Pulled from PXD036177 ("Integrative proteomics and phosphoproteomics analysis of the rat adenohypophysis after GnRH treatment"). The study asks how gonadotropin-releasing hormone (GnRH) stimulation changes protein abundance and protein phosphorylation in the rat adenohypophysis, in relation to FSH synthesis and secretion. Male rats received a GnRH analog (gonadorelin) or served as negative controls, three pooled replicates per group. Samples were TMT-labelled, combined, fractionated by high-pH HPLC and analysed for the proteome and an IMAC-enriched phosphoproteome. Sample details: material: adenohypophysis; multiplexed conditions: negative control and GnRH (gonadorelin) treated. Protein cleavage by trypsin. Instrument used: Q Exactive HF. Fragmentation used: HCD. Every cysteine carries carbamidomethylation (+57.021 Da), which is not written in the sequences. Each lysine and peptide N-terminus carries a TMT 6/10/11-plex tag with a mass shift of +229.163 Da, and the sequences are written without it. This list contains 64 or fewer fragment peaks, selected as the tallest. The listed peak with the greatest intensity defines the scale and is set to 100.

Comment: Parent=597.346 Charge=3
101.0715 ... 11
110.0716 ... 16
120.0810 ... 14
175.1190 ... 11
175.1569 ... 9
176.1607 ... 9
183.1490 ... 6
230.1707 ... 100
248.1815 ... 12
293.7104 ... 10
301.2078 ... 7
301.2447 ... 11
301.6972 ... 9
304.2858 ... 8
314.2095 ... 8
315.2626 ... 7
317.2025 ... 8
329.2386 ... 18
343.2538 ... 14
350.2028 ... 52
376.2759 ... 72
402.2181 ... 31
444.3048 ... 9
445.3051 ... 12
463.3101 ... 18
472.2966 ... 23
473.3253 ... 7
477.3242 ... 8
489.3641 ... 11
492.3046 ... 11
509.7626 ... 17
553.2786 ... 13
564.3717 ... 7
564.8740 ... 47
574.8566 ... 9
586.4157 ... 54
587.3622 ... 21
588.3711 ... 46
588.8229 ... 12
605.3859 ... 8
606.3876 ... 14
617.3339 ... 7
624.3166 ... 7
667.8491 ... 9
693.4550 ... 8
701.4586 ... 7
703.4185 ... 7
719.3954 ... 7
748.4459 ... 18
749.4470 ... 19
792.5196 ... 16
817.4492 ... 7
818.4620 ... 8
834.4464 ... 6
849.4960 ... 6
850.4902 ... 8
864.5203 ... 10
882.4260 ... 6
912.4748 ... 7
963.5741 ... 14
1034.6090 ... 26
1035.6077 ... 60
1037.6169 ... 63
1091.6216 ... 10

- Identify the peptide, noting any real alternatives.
  RTPDGFDSVPLK
Estimated confidence: 0.99

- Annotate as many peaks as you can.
  - Imm-F, 120.0810
- cleaved tag, 230.1707
- y3++, 293.7104
- b4++, 350.2028
- y1, 376.2759
- y2, 489.3641
- b7++, 509.7626
- b8++, 553.2786
- y3, 586.4157
- y7, 1034.6090
- y8, 1091.6216

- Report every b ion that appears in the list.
  b4, b7 and b8.

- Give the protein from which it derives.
  Endosome/lysosome-associated apoptosis and autophagy regulator 1 (Elapor1, B2RYC5), residues 730 to 741.

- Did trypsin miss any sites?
  Uncut after R1; total 1.